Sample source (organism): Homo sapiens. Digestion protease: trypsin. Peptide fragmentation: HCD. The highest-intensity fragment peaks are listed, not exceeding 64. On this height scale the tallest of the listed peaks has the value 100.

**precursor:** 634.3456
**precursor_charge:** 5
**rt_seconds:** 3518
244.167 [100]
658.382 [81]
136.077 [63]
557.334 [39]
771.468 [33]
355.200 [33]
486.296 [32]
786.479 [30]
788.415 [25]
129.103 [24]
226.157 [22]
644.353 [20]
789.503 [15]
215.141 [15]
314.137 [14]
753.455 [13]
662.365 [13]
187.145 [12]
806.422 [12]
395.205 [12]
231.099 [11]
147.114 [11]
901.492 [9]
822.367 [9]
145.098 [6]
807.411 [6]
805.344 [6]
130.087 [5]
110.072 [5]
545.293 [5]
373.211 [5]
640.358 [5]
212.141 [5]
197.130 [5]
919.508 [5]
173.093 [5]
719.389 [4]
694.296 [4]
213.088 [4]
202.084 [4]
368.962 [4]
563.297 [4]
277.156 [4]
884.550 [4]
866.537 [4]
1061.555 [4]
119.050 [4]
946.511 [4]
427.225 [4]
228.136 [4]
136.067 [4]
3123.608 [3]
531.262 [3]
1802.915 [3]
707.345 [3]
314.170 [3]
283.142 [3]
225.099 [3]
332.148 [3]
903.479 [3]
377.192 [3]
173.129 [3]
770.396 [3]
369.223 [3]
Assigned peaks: 147.114: y1, 244.167: y2, 373.211: y3, 486.296: y4, 557.334: y5, 658.382: y6, 771.468: y7, 884.550: y8, 395.205: b4, 563.297: b6, 662.365: b7, 719.389: b8, 806.422: b9, 919.508: b10, 129.103: y1-H2O, 130.087: y1-NH3, 226.157: y2-H2O, 355.200: y3-H2O, 753.455: y7-H2O, 866.537: y8-H2O, 377.192: b4-H2O, 545.293: b6-H2O, 644.353: b7-H2O, 788.415: b9-H2O, 901.492: b10-H2O, 145.098: TA-CO internal, 173.093: TA internal, 187.145: IT-CO internal, 197.130: IT-H2O internal, 213.088: TE-H2O internal, 215.141: IT internal, 225.099: HS internal, 228.136: VQ internal, 231.099: TE internal, 277.156: YL internal, 314.137: TET-H2O internal, 314.170: ALE internal, 332.148: TET internal, 110.072: imm(H), 136.077: imm(Y)
Possible identities:
1) LGHSPAVGSITETLVQGDKTEYLLTALEPK: probable
Modified residues: none | Elemental formula: C141H231N35O47 | Monoisotopic mass: 3166.6762 Da | Intensity explained: 83% | Source protein: Leucine-rich repeat transmembrane protein FLRT1 (FLRT1, Q9NZU1) | Residues: 471-500 | Protein's organism: Homo sapiens | Order not shown by the fragments: L1-S4, P5-A6, T11-Y22